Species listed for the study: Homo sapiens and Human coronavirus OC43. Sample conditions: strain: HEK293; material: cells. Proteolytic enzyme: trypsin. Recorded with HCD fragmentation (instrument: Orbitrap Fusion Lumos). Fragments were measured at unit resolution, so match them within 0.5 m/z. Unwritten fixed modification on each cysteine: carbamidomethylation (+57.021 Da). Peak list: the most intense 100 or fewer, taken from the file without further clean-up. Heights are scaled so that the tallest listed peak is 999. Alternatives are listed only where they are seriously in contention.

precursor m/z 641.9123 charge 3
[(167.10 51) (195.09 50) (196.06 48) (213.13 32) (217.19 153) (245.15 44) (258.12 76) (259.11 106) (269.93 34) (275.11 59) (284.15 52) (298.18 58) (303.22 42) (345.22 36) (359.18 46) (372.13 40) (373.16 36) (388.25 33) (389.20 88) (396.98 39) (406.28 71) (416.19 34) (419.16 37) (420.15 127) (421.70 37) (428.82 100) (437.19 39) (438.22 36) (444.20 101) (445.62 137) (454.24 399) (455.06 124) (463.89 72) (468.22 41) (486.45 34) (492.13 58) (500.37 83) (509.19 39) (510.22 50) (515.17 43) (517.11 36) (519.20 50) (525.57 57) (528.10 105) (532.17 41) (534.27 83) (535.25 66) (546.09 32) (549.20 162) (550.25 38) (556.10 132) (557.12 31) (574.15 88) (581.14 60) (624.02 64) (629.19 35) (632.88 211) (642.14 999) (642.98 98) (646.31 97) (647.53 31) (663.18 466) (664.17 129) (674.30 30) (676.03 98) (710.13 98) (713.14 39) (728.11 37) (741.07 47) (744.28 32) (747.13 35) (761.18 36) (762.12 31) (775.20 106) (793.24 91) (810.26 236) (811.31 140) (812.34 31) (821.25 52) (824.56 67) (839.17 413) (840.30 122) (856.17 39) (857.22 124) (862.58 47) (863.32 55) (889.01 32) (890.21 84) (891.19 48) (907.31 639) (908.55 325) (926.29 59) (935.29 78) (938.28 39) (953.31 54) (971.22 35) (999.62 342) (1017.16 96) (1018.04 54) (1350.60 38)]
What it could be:
1) EM[Oxidation]CHPGECPFNCNQK 99%
Modifications: oxidation on M2
Calculated mass: 1922.7168 Da
Cleavages seen: 11 of 14
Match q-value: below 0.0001
Protein: NF-X1-type zinc finger protein NFXL1 (NFXL1, Q6ZNB6)
Protein's organism: Homo sapiens
Neutral mass: 1922.715 Da
Marked peaks:
ion	m/z
y3++	195.09
y2-NH3	258.12
y2	275.11
y3-NH3	372.13
y3	389.20
b7-H2O++	420.15
b3	437.19
y7++	454.24
b8++	509.19
y4-NH3	532.17
y8++	534.27
a4	546.09
y4	549.20
y4 isotope	550.25
b4-H2O	556.10
b4-H2O isotope	557.12
b4	574.15
y5	663.18
y5 isotope	664.17
y11++	676.03
b6-H2O	710.13
b6	728.11
y12++	744.28
y6-NH3	793.24
y6	810.26
y6 isotope	811.31
y13++	824.56
b7-H2O	839.17
b7-H2O isotope	840.30
b7	857.22
y7	907.31
b8	1017.16
b8 isotope	1018.04
y11	1350.60